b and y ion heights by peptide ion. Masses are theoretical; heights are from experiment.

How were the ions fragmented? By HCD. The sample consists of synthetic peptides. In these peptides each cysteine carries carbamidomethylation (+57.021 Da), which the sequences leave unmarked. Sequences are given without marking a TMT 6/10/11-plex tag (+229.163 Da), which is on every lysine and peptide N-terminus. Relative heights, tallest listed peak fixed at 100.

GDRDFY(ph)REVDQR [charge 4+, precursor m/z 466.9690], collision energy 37
175.119 12 y1
268.144 4 y6 3+
279.664 6 b3 2+
287.192 4 b1
303.178 100 y2
337.177 16 b4 2+
401.712 2 y6 2+
402.219 16 b2
407.187 5 b7 3+
410.711 9 b5 2+
418.204 13 y3
450.201 8 b8 3+
483.224 9 b9 3+
488.552 5 y10 3+
517.273 5 y4
521.566 51 b10 3+
523.227 5 y7 2+
532.226 10 b6 2+
564.252 5 b11 3+
596.761 6 y8 2+
646.315 4 y5
654.274 4 y9 2+
674.798 1 b8 2+
724.332 1 b9 2+

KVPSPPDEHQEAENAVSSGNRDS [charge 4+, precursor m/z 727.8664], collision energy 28
343.752 10 b2 2+
482.610 10 b9 3+
525.296 40 b10 3+
568.310 60 b11 3+
590.361 60 b7 2+
591.989 40 b12 3+
635.004 50 b13 3+
654.882 20 b8 2+
673.018 50 b14 3+
696.697 100 b15 3+
722.306 70 y7
723.411 30 b9 2+
729.720 30 b16 3+
821.375 30 y8
865.372 10 y16 2+
892.412 20 y9
1006.455 20 y10
1135.497 10 y11

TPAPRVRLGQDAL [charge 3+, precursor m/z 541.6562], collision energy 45
132.102 31 y1
203.139 12 y2
331.218 100 b1
376.734 11 b5 2+
426.269 4 b6 2+
428.271 1 b2
499.308 45 b3
562.830 3 y10 2+
589.372 31 b9 2+
596.361 8 b4
616.330 2 y6
646.875 10 y12 2+
653.401 4 b10 2+
710.915 3 b11 2+
772.431 2 y7
871.500 5 y8

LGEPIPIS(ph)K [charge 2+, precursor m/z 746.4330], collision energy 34
343.254 38 b1
376.276 39 y1
400.276 19 b2
529.318 100 b3
626.371 23 b4
739.455 64 b5
753.411 4 y4
949.592 5 b7
963.548 2 y6
1149.612 2 y8